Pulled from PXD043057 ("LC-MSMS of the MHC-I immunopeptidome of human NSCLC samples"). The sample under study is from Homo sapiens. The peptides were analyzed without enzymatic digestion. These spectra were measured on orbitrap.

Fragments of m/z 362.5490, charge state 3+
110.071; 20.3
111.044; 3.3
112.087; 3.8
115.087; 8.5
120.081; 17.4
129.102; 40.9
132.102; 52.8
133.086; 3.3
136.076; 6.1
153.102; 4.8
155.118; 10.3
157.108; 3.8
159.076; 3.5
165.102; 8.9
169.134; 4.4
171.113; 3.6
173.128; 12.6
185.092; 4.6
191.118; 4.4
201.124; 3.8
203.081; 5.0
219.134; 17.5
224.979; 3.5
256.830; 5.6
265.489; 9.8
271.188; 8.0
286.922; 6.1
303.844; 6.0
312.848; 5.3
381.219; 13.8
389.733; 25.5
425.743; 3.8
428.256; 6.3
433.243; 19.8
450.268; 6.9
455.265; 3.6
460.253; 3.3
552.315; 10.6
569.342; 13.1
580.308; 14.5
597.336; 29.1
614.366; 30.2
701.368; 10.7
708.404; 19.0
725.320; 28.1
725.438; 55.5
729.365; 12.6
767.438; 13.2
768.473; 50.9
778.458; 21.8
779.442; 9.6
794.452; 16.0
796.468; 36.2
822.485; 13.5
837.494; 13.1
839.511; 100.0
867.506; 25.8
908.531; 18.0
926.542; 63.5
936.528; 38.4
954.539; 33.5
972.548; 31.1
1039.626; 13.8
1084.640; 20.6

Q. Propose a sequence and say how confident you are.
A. RRHFKAASL
Certainty: 99%

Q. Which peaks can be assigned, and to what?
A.
mz,ion
110.071,immonium H
112.087,immonium R-NH3
120.081,immonium F
132.102,y1
157.108,b2²⁺
159.076,int. AS
201.124,y2-H2O
219.134,y2
389.733,b6-H2O²⁺
425.743,b7-NH3²⁺
433.243,b3-NH3
450.268,b3
569.342,a4
580.308,b4-NH3
597.336,b4
708.404,b5-NH3
725.438,b5
768.473,a6
778.458,b6-H2O
779.442,b6-NH3
796.468,b6
839.511,a7
867.506,b7
926.542,a8
936.528,b8-H2O
954.539,b8

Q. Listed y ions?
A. y1 and y2.

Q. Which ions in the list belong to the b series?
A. b2, b3, b4, b5, b6, b7 and b8.